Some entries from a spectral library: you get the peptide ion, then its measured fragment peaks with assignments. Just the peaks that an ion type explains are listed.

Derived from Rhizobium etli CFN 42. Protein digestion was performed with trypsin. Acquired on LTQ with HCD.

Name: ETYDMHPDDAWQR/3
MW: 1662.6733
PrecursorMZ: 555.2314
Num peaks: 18
110.0718 18 imm(H)
136.0762 55 imm(Y)
175.1195 44 y1
213.0875 8 b2-H2O
384.1347 17 int(DMH)
444.2051 9 y7++
489.2582 9 y3
491.1735 12 b4-H2O
503.7301 7 y8-H2O++
512.7354 19 y8++
547.1990 9 int(YDMH)
560.2959 11 y4
578.2541 8 y9++
635.7692 31 y10++
675.3248 8 y5
717.3010 19 y11++
790.3503 6 y6
887.4033 100 y7
Conf.: confident, 99%